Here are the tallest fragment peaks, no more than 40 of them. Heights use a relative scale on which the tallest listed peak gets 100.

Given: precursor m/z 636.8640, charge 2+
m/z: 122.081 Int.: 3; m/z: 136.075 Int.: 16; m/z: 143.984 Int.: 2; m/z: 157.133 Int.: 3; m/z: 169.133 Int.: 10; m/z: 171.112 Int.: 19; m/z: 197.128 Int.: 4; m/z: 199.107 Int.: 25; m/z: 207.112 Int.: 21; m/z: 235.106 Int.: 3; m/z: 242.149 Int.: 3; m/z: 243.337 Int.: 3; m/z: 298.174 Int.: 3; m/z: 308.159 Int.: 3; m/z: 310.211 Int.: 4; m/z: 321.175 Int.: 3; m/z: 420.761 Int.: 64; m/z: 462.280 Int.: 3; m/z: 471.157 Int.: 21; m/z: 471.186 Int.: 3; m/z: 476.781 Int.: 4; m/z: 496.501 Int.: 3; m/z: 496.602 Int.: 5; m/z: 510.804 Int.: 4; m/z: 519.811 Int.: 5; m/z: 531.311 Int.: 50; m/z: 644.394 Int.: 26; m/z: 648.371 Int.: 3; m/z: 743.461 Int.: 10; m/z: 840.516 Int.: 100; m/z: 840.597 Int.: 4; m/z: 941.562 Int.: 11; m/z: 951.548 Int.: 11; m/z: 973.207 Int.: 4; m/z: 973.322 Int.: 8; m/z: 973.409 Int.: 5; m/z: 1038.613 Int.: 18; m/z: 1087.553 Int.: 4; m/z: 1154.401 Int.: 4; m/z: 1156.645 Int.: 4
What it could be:
1. AYPTPVLPLSSK 99%
Modifications: none
Molecular formula: C60H97N13O17
Theoretical neutral mass: 1271.7125 Da
Error: +0.7 ppm
Intensity explained: 80%
Bond coverage: 7 of 11
Species: Spironucleus salmonicida
Ions assigned:
m/z: 122.081 Int.: 3 (unassigned); m/z: 136.075 Int.: 16 (imm(Y)); m/z: 143.984 Int.: 2 (unassigned); m/z: 157.133 Int.: 3 (unassigned); m/z: 169.133 Int.: 10 (int PV-CO); m/z: 171.112 Int.: 19 (int PT-CO); m/z: 197.128 Int.: 4 (int PV); m/z: 199.107 Int.: 25 (int PT); m/z: 207.112 Int.: 21 (a2); m/z: 235.106 Int.: 3 (b2); m/z: 242.149 Int.: 3 (unassigned); m/z: 243.337 Int.: 3 (unassigned); m/z: 298.174 Int.: 3 (int TPV); m/z: 308.159 Int.: 3 (unassigned); m/z: 310.211 Int.: 4 (int PVL); m/z: 321.175 Int.: 3 (y3); m/z: 420.761 Int.: 64 (y8²⁺); m/z: 462.280 Int.: 3 (y9-H2O²⁺); m/z: 471.157 Int.: 21 (unassigned); m/z: 471.186 Int.: 3 (unassigned); m/z: 476.781 Int.: 4 (unassigned); m/z: 496.501 Int.: 3 (unassigned); m/z: 496.602 Int.: 5 (unassigned); m/z: 510.804 Int.: 4 (y10-H2O²⁺); m/z: 519.811 Int.: 5 (y10²⁺); m/z: 531.311 Int.: 50 (y5); m/z: 644.394 Int.: 26 (y6); m/z: 648.371 Int.: 3 (unassigned); m/z: 743.461 Int.: 10 (y7); m/z: 840.516 Int.: 100 (y8); m/z: 840.597 Int.: 4 (unassigned); m/z: 941.562 Int.: 11 (y9); m/z: 951.548 Int.: 11 (unassigned); m/z: 973.207 Int.: 4 (unassigned); m/z: 973.322 Int.: 8 (unassigned); m/z: 973.409 Int.: 5 (unassigned); m/z: 1038.613 Int.: 18 (y10); m/z: 1087.553 Int.: 4 (unassigned); m/z: 1154.401 Int.: 4 (unassigned); m/z: 1156.645 Int.: 4 (unassigned)

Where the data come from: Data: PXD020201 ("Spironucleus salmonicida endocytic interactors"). The biological material was derived from Spironucleus salmonicida. For digestion, trypsin was used. Instrument | Orbitrap Fusion Lumos.